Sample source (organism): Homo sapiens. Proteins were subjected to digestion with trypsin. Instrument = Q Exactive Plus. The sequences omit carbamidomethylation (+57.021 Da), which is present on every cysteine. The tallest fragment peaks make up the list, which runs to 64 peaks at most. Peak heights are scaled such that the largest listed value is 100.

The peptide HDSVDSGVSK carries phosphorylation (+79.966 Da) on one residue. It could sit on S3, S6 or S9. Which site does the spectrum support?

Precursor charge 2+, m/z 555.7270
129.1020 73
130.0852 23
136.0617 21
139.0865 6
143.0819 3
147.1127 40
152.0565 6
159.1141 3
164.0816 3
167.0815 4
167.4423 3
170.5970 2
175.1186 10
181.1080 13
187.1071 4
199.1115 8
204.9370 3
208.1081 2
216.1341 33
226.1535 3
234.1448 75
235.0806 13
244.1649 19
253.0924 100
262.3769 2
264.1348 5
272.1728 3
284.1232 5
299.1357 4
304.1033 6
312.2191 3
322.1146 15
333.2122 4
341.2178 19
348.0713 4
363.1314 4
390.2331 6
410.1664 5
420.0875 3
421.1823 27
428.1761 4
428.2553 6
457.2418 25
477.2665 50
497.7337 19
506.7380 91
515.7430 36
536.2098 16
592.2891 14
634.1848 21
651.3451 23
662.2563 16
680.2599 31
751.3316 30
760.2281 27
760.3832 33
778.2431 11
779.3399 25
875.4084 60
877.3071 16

With the modification on S3 there is a fit to y5+ at 477.2665, y6+ at 592.2891 and b5+ at 634.1848; with it on S6 there is not. The observation of y2+ at 234.1448, y5+ at 477.2665 and b5+ at 634.1848 is consistent with S3 and inconsistent with S9. Result: site S3, HDS(+79.97)VDSGVSK.

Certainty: 99%
Fragment annotation: 129.1020 -> y1-H2O+; 130.0852 -> y1-NH3+; 147.1127 -> y1+; 159.1141 -> internal VS-CO; 187.1071 -> internal VS; 216.1341 -> y2-H2O+; 234.1448 -> y2+; 235.0806 -> b2-H2O+; 253.0924 -> b2+; 322.1146 -> b3-H3PO4+; 333.2122 -> y3+; 390.2331 -> y4+; 420.0875 -> b3+; 421.1823 -> b4-H3PO4+; 477.2665 -> y5+; 506.7380 -> precursor-H3PO4++; 536.2098 -> b5-H3PO4+; 592.2891 -> y6+; 634.1848 -> b5+; 680.2599 -> b7-H3PO4+; 760.2281 -> b7-H2O+; 760.3832 -> y8-H3PO4+; 778.2431 -> b7+; 875.4084 -> y9-H3PO4+; 877.3071 -> b8+